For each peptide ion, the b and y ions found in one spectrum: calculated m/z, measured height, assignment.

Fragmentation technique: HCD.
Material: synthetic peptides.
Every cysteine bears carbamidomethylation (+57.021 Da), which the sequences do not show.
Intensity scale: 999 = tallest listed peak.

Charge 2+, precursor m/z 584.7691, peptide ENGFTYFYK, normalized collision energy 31
  (147.1128,350) "y_1"
  (244.0928,90) "b_2"
  (301.1143,40) "b_3"
  (310.1761,639) "y_2"
  (434.7156,10) "y_6^2"
  (457.2445,579) "y_3"
  (620.3079,529) "y_4"
  (721.3555,999) "y_5"
  (868.4240,170) "y_6"
  (925.4454,470) "y_7"
  (1039.4884,50) "y_8"

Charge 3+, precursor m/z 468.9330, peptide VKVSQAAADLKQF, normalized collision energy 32
  (166.0863,999) "y_1"
  (228.1707,260) "b_2"
  (271.6685,100) "b_5^2"
  (294.1448,340) "y_2"
  (307.1870,240) "b_6^2"
  (325.6790,20) "y_5^2"
  (327.2391,110) "b_3"
  (342.7056,30) "b_7^2"
  (422.2398,569) "y_3"
  (432.2347,20) "y_8^2"
  (435.7376,60) "b_9^2"
  (535.3239,450) "y_4"
  (542.3297,240) "b_5"
  (613.3668,929) "b_6"
  (620.3564,60) "b_12^2"
  (650.3508,440) "y_5"
  (653.3617,40) "y_12^2"
  (684.4039,350) "b_7"
  (721.3879,509) "y_6"
  (755.4410,40) "b_8"
  (792.4250,130) "y_7"
  (863.4622,40) "y_8"
  (870.4680,110) "b_9"
  (983.5520,30) "b_10"
  (1111.6470,20) "b_11"

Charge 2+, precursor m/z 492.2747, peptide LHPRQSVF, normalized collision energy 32
  (166.0863,40) "y_1"
  (251.1503,440) "b_2"
  (360.2010,20) "b_6^2"
  (435.7327,90) "y_7^2"
  (636.3464,10) "y_5"
  (719.3947,20) "b_6"
  (733.3992,999) "y_6"
  (818.4631,20) "b_7"
  (870.4581,10) "y_7"

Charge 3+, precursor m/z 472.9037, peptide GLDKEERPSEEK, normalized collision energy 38
  (147.1128,709) "y_1"
  (171.1128,629) "b_2"
  (276.1554,440) "y_2"
  (286.1397,200) "b_3"
  (295.1450,30) "y_5^2"
  (405.1980,50) "y_3"
  (414.2347,30) "b_4"
  (414.7141,170) "b_7^2"
  (437.7169,250) "y_7^2"
  (492.2300,80) "y_4"
  (502.2382,460) "y_8^2"
  (506.7565,80) "b_9^2"
  (543.2773,230) "b_5"
  (566.2856,719) "y_9^2"
  (571.2778,470) "b_10^2"
  (589.2828,320) "y_5"
  (623.7991,999) "y_10^2"
  (635.7991,90) "b_11^2"
  (672.3199,40) "b_6"
  (680.3412,20) "y_11^2"
  (745.3839,150) "y_6"
  (828.4210,140) "b_7"
  (874.4265,330) "y_7"
  (1003.4691,569) "y_8"
  (1012.5058,10) "b_9"
  (1141.5483,40) "b_10"

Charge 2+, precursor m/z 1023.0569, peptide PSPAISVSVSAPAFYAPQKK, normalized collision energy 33
  (185.0921,170) "b_2"
  (275.2078,130) "y_2"
  (282.1448,30) "b_3"
  (353.1819,869) "b_4"
  (403.2664,10) "y_3"
  (466.2660,380) "b_5"
  (500.3191,999) "y_4"
  (553.2980,190) "b_6"
  (571.3562,320) "y_5"
  (652.3665,90) "b_7"
  (734.4196,140) "y_6"
  (739.3985,90) "b_8"
  (790.4276,20) "y_15^2"
  (838.4669,40) "b_9"
  (846.9696,20) "y_16^2"
  (881.4880,100) "y_7"
  (882.4882,40) "y_17^2"
  (925.4989,40) "b_10"
  (931.0145,250) "y_18^2"
  (952.5251,40) "y_8"
  (974.5306,50) "y_19^2"
  (996.5360,40) "b_11"
  (1049.5779,749) "y_9"
  (1120.6150,280) "y_10"
  (1207.6470,619) "y_11"
  (1306.7155,240) "y_12"
  (1393.7474,649) "y_13"
  (1492.8158,190) "y_14"
  (1579.8479,390) "y_15"
  (1692.9319,50) "y_16"

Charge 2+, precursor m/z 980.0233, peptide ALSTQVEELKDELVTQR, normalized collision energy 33
  (175.1190,222) "y_1"
  (185.1284,305) "b_2"
  (272.1605,166) "b_3"
  (303.1775,111) "y_2"
  (373.2082,55) "b_4"
  (404.2252,444) "y_3"
  (501.2667,194) "b_5"
  (503.2936,222) "y_4"
  (600.3351,111) "b_6"
  (616.3777,222) "y_5"
  (680.3594,111) "y_11^2"
  (729.3777,83) "b_7"
  (729.8936,166) "y_12^2"
  (745.4203,444) "y_6"
  (793.9229,166) "y_13^2"
  (844.4467,361) "y_14^2"
  (858.4203,111) "b_8"
  (860.4472,666) "y_7"
  (887.9627,583) "y_15^2"
  (944.5048,111) "y_16^2"
  (971.5044,361) "b_9"
  (988.5422,749) "y_8"
  (1101.6262,472) "y_9"
  (1214.6263,83) "b_11"
  (1230.6688,472) "y_10"
  (1343.6689,55) "b_12"
  (1359.7114,999) "y_11"
  (1456.7529,55) "b_13"
  (1458.7799,555) "y_12"
  (1555.8214,28) "b_14"
  (1586.8384,139) "y_13"
  (1687.8861,55) "y_14"
  (1774.9181,55) "y_15"

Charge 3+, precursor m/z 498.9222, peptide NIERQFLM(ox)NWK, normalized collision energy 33
  (147.1128,230) "y_1"
  (228.1343,110) "b_2"
  (321.1719,10) "b_5^2"
  (333.1921,200) "y_2"
  (354.1809,20) "y_5^2"
  (427.7151,10) "y_6^2"
  (447.2350,170) "y_3"
  (451.2481,20) "b_7^2"
  (513.2780,40) "b_4"
  (569.7949,220) "y_8^2"
  (594.2704,509) "y_4"
  (634.3162,999) "y_9^2"
  (641.3365,80) "b_5"
  (690.8583,180) "y_10^2"
  (707.3545,250) "y_5"
  (788.4050,50) "b_6"
  (854.4229,50) "y_6"
  (901.4890,20) "b_7"
  (982.4815,20) "y_7"
  (1048.5244,10) "b_8"